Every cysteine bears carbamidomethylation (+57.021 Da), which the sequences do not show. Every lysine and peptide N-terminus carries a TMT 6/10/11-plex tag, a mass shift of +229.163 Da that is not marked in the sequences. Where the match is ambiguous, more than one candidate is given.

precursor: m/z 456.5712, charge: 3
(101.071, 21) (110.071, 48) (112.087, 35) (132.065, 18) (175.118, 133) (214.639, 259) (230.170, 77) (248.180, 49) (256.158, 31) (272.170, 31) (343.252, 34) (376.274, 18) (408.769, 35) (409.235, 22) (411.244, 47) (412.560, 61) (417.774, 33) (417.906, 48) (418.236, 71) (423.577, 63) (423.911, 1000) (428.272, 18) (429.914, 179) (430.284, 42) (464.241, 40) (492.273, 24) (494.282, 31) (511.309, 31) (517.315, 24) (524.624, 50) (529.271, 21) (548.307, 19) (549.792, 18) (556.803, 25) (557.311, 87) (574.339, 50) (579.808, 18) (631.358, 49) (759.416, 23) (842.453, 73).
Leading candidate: LSSGGQT[Phospho]PRR
Estimated probability: 99%
Monoisotopic mass: 1366.6921 Da
Error: -0.3 ppm
Share of listed intensity explained: 68%
Bond coverage: 8 of 9
From protein: Protein IWS1 homolog isoform X1 (iws1, A0A8M1RRH3)
Observed mass: 1366.692 Da
Order not shown by the fragments: P8-R9
Fragment annotation: 423.911 (prec-H3PO4^3+); 214.639 (y3^2+); 175.118 (y1); 230.170 (tag ion); 842.453 (b7-H3PO4); 574.339 (b4); 631.358 (b5); 411.244 (y3-NH3); 430.284 (b2); 464.241 (y9-H3PO4^2+); 112.087 (immonium R-NH3); 343.252 (b1); 511.309 (y4-H3PO4); 256.158 (y4-H3PO4^2+); 517.315 (b3); 759.416 (b6); 101.071 (immonium Q); 548.307 (b9-H3PO4^2+); 428.272 (y3)

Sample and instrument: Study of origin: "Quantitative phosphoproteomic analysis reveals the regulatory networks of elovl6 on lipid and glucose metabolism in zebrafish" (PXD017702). Sample origin: Danio rerio. Sample conditions: material: liver; extract: IMAC phosphopeptide enrichment; tmt mix: wild type and elovl6 knockout livers. Protein cleavage by trypsin. Mass spectrometer: Q Exactive Plus. Fragmentation method: HCD.